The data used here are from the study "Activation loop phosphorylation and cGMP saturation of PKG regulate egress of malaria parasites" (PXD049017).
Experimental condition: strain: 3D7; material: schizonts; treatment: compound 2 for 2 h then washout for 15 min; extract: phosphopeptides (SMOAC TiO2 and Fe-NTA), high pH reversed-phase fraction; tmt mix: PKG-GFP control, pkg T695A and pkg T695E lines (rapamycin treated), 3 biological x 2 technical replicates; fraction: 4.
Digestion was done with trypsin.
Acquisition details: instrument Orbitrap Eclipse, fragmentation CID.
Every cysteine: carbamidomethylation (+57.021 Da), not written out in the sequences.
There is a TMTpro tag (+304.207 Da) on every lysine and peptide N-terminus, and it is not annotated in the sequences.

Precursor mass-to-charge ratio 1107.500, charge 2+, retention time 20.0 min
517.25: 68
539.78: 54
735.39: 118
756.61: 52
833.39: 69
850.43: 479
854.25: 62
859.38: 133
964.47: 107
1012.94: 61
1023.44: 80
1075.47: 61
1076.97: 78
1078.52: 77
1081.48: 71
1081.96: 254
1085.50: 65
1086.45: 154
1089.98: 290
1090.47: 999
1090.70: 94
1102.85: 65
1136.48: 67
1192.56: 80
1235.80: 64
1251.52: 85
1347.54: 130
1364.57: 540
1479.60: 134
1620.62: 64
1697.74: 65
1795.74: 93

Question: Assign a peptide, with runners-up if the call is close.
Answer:
1. NTTNN[Deamidated]NNNYNNNNNNR (confidence 99%)

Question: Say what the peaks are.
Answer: y4+ (517.25), y7+ (859.38), y9+ (1136.48), y11+ (1364.57), y12+ (1479.60), y15+ (1795.74), b4+ (735.39), b5+ (850.43), b6+ (964.47), b7+ (1078.52), b8+ (1192.56), b12+ (1697.74), y11-NH3+ (1347.54), b5-NH3+ (833.39)

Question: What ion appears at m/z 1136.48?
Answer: Peak at m/z 1136.48, assigned y9+: the last 9 residues (NYNNNNNNR), charge 1+.